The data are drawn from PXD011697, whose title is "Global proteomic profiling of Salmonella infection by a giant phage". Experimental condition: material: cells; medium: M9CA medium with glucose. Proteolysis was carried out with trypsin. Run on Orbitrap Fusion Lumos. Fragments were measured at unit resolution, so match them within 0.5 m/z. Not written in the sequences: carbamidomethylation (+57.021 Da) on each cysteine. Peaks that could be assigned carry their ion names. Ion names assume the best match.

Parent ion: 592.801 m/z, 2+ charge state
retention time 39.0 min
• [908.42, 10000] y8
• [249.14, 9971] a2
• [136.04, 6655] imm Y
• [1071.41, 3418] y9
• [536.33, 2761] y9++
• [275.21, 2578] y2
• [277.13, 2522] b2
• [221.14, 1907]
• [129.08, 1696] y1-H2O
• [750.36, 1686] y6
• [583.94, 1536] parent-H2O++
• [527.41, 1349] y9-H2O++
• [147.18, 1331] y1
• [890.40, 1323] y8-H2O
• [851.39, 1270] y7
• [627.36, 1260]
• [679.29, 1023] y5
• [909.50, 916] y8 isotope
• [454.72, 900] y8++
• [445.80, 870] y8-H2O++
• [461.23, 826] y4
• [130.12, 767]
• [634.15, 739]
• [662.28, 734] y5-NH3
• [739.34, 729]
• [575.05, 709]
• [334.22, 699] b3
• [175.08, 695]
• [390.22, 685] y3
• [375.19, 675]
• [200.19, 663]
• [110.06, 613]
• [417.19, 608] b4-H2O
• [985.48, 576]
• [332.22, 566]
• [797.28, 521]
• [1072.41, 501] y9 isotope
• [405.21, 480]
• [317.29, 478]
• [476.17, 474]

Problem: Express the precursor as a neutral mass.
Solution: 1183.587 Da, i.e. (m/z − 1.00728) × 2.

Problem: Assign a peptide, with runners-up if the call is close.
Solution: IYGTAW(diox)ADKK
Conf.: good

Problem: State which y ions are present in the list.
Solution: y1, y2, y3, y4, y5, y6, y7, y8 and y9.

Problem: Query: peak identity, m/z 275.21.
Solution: m/z 275.21: y2, the last 2 residues (KK), charge 1+.

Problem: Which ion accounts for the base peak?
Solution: That's y8 at m/z 908.42, in other words the last 8 residues (GTAWADKK), charge 1+.

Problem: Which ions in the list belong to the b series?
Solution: b2 and b3.